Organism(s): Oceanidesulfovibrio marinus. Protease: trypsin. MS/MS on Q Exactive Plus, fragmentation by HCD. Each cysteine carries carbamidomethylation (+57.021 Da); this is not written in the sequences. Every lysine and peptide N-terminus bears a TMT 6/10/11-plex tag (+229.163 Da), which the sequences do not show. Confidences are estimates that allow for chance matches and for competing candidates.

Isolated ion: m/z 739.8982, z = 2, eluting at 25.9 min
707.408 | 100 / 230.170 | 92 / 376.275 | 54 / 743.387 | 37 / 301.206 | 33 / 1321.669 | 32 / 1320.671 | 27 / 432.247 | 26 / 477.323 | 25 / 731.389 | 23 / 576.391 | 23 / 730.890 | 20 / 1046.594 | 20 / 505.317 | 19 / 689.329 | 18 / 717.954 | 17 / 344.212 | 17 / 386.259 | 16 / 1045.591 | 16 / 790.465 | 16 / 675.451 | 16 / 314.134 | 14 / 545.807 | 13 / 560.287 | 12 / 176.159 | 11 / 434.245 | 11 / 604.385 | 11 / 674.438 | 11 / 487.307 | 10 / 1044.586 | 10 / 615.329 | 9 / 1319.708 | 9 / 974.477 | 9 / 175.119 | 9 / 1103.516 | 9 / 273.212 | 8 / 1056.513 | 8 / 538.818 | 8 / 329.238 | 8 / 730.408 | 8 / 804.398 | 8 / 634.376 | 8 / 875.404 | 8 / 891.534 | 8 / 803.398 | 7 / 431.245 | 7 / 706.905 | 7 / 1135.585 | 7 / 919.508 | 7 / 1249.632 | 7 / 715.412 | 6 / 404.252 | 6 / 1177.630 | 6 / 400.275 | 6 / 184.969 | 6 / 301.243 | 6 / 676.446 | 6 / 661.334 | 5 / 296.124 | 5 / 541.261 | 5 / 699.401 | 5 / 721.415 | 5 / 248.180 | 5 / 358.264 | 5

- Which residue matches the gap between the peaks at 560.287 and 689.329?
  It works out to 129.042, which fits glutamate (E) (residue mass 129.043).

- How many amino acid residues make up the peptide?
  Its length is 8 residues.

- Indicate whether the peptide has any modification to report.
  Negative.

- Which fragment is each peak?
  y1 +K at 376.275, y2 +E at 505.317, y3 +V at 604.385, y4 +W at 790.465, y5 +E at 919.508, y7 +SE at 1135.585, b1 +N at 344.212, b2 +S at 431.245, b3 +E at 560.287, b4 +E at 689.329, b5 +W at 875.404, b6 +V at 974.477, b7 +E at 1103.516, y1-H2O at 358.264, y2-H2O at 487.307, a4 at 661.334, parent-H2O++ at 730.890, parent-NH3++ at 731.389, whole tag at 230.170

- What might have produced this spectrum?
  NSEEWVEK
Chance of being right: 0.99

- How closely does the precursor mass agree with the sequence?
  Computed m/z 739.8982, giving 0.0 ppm error.

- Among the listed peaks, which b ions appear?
  b1, b2, b3, b4, b5, b6 and b7.

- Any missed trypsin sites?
  The peptide contains none.

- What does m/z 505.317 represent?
  The m/z 505.317 peak is y2, meaning the last 2 residues (EK), charge 1+.